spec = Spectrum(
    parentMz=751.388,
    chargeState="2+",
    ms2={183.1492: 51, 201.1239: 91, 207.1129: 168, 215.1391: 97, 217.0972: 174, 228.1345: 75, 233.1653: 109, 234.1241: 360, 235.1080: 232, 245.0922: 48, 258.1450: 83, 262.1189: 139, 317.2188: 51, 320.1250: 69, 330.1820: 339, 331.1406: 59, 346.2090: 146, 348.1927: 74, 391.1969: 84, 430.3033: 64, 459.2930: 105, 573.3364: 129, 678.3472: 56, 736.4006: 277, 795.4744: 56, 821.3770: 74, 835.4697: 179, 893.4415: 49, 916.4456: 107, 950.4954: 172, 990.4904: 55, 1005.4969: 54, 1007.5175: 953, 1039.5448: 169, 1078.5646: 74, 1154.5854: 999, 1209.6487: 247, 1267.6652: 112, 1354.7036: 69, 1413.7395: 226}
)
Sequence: FSIFGDVYNLAQK (0.99)
Elemental formula: C71H104N16O20 | Matched intensity: 69% | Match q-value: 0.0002 | Source protein: CAAX prenyl protease 1 (STE24, P47154) | Precursor neutral mass: 1500.761 Da | Order not shown by the fragments: A11-K13
Ions assigned:
internal SI 201.12
a_2 207.11
b_2-H2O 217.10
internal NL 228.13
b_2 235.11
y_2-NH3 258.15
internal FGD 320.13
b_3-H2O 330.18
y_3 346.21
b_3 348.19
internal YNL 391.20
y_4 459.29
y_5 573.34
y_6 736.40
y_7 835.47
y_8 950.50
y_9-NH3 990.49
y_9 1007.52
y_10 1154.59
y_11 1267.67
y_12 1354.70

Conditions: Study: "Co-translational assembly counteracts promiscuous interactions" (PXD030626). Derived from Saccharomyces cerevisiae. Recorded for this sample: material: affinity pull-down eluate. The digest was prepared with trypsin. The instrument used was Orbitrap Fusion Lumos. Processing: isotope clusters collapsed and converted to charge 1; other peaks left as measured.